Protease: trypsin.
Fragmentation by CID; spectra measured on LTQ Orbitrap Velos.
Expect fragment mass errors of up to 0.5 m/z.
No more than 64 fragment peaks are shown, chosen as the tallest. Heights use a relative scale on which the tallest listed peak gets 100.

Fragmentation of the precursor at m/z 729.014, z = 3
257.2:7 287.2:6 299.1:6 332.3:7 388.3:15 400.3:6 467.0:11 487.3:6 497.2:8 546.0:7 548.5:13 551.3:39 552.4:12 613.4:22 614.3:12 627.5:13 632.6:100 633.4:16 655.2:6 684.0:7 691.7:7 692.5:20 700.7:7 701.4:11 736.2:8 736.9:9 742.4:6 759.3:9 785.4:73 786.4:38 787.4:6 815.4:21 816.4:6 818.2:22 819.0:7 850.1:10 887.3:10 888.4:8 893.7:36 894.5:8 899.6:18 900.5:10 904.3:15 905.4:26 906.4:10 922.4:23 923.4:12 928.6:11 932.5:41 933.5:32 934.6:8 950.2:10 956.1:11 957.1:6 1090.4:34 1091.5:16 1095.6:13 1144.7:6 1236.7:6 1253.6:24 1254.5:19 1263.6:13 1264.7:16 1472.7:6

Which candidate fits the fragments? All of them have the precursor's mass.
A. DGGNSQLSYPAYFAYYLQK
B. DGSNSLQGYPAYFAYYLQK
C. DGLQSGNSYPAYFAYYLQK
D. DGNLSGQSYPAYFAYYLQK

Option D: DGNLSGQSYPAYFAYYLQK. b and y ions with a match: 13 for A, 15 for B, 14 for C and 19 for D.

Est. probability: 99%
Peak labels: 632.6 y10++; 785.4 y6+; 932.5 y7+; 551.3 y4+; 786.4 y6+ isotope; 893.7 y15++; 1090.4 b11+; 933.5 y7+ isotope; 905.4 b9-NH3+; 1253.6 b12+; 922.4 b9+; 818.2 b15++; 1254.5 b12+ isotope; 899.6 b16++; 1091.5 b11+ isotope; 904.3 b9-H2O+; 388.3 y3+; 627.5 b12++; 1263.6 y10+; 548.5 y8++; 1095.6 y8+; 552.4 y4+ isotope; 923.4 b9+ isotope; 956.1 b17++; 467.0 y7++; 906.4 b9-NH3+ isotope; 950.2 y16++; 850.1 y14++; 759.3 b8+; 736.2 b14++; 257.2 y2-H2O+; 700.7 b13++; 546.0 b11++; 400.3 b4+; 742.4 b8-NH3+; 655.2 b7-NH3+; 287.2 b3+; 487.3 b5+